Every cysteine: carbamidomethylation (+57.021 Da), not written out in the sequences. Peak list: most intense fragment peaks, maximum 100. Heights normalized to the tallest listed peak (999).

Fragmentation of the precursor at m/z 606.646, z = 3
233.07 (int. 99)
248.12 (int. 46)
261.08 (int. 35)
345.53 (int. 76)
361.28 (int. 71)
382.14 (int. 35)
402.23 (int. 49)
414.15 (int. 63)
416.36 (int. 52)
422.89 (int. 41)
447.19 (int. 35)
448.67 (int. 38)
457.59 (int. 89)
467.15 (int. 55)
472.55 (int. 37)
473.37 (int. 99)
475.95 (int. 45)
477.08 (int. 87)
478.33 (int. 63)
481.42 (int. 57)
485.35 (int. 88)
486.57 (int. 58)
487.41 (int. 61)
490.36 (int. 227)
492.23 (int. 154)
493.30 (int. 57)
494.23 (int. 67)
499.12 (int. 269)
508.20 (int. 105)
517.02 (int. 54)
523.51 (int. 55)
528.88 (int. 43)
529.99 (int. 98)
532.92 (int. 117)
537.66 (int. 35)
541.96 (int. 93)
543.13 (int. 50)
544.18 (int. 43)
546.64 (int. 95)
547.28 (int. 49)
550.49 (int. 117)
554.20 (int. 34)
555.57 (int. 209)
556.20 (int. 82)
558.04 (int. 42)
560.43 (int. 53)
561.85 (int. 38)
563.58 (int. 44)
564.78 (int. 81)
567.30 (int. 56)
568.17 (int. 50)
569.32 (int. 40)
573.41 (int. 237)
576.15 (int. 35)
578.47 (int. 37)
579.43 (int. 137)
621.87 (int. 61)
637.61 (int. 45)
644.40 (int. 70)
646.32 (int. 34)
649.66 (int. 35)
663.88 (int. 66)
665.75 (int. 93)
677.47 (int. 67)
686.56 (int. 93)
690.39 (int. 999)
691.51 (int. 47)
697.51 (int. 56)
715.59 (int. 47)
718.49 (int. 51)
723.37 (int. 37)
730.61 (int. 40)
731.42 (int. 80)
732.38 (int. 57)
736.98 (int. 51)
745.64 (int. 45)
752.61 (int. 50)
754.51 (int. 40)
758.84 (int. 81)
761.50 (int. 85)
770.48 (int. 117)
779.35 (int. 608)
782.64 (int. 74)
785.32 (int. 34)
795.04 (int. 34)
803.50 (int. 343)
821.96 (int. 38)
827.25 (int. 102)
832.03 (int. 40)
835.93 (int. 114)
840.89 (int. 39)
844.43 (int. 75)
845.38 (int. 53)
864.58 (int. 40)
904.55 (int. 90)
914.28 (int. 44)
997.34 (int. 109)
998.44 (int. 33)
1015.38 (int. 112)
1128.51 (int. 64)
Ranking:
#1 M[Oxidation]LWEHNSTIVVMLTK	near certain
Modifications: oxidation on M1
Elemental formula: C81H132N20O23S2
Calculated monoisotopic mass: 1816.9216 Da
Intensity explained: 44%
Cleavages seen: 11 of 14
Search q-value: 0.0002
Order taken from the database: H5-N6, T14-K15
Assignments: a2 (233.07) | y2 (248.12) | b2 (261.08) | y3 (361.28) | y7++ (402.23) | b3 (447.19) | b7++ (457.59) | y4 (492.23) | y4 M+1 (493.30) | b8++ (508.20) | b9-NH3++ or b9-H2O++ (556.20) | b9++ (564.78) | b4 (576.15) | y11++ (621.87) | y12++ (686.56) | y6 (690.39) | y6 M+1 (691.51) | y13-H2O++ (770.48) | y13++ (779.35) | y7 (803.50) | b6 (827.25) | y14++ (835.93) | y8 (904.55) | b7 (914.28) | b8-H2O (997.34) | b8-H2O M+1 (998.44) | b8 (1015.38) | b9 (1128.51)

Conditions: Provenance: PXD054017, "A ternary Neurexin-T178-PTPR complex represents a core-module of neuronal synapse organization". The study covers Mus musculus and Rattus norvegicus. Experimental condition: material: brain membrane fraction; treatment: affinity purification with anti-NRX1-3; method: Orbitrap Elite, CID top10. Protease for the digest: trypsin. Dissociation method: CID. MS2 resolution: low (0.5 m/z tolerance).